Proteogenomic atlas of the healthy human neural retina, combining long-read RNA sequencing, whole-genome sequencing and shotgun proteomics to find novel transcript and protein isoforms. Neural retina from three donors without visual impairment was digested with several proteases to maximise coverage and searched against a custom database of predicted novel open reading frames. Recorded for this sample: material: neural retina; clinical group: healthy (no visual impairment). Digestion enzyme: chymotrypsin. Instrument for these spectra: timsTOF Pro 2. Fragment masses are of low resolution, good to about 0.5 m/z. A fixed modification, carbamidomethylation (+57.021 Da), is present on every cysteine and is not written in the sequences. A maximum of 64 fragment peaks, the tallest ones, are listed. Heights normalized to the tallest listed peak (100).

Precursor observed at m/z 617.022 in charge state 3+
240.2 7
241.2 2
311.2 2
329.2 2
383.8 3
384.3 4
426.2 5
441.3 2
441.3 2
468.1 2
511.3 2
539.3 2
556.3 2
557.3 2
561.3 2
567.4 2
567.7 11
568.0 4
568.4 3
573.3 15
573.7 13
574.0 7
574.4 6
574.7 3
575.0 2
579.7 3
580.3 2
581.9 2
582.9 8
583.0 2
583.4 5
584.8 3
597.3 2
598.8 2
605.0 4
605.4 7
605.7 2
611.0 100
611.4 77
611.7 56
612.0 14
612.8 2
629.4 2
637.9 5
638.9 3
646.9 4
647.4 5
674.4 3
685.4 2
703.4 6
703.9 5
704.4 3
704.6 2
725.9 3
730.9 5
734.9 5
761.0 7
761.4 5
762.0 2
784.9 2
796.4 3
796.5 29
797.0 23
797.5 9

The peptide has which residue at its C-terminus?
Residue: leucine or isoleucine (L/I).

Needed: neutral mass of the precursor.
M = (m/z − 1.00728) × 3 = 1848.044 Da.

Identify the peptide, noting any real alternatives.
EKADIKGPEDKKKHLL, probability 99%

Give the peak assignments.
611.0 (parent-H2O+++), 796.5 (y14++), 573.3 (b15+++), 582.9 (y10++), 761.0 (y13++), 240.2 (b2-H2O), 703.4 (y12++), 646.9 (y11++), 685.4 (b6)

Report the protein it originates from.
ATP synthase F(1) complex subunit gamma, mitochondrial (ATP5F1C, P36542), residues 78 to 93.

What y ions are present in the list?
y10, y11, y12, y13 and y14.